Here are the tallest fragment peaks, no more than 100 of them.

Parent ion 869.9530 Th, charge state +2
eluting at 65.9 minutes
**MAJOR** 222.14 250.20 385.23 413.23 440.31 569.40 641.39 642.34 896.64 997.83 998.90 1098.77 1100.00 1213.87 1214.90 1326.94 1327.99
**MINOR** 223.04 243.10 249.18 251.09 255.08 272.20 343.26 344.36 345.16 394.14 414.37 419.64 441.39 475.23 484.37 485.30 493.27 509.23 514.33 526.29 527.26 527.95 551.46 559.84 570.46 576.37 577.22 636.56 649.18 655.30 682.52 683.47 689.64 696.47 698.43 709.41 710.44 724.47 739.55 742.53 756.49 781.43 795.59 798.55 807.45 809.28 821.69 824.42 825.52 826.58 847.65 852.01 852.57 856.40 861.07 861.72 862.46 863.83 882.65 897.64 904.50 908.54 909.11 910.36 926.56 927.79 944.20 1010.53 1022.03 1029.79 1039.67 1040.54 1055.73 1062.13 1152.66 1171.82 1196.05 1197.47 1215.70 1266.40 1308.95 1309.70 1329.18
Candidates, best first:
  IPSDLDDLGLLFGGGLH: 98%
Modifications: none; Monoisotopic mass: 1737.8938 Da; Error: -1.3 ppm; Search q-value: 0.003; Termini: one end was not made by the enzyme
Ion assignments:
385.23  a4
413.23  b4
414.37  b4 isotope
440.31  y5
441.39  y5 isotope
526.29  b5
527.26  b5 isotope
569.40  y6-H2O
570.46  y6-H2O isotope
641.39  b6
642.34  b6 isotope
682.52  y7-H2O
683.47  y7-H2O isotope
756.49  b7
861.07  precursor-H2O^2
908.54  b9-H2O
926.56  b9
1039.67  b10
1040.54  b10 isotope
1098.77  y11
1152.66  b11
1213.87  y12
1214.90  y12 isotope
1326.94  y13
1327.99  y13 isotope

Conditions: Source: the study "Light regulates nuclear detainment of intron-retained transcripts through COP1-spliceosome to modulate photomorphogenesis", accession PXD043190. The origin of the sample is Arabidopsis thaliana. Conditions of this sample: genotype: DCS4 overexpression (Flag tag); treatment: immunoprecipitation bait DCS4 (Flag tag). The peptides result from digestion with trypsin. MS/MS on Orbitrap Fusion, fragmentation by HCD. Low-resolution MS/MS; allow 0.5 m/z on fragment masses.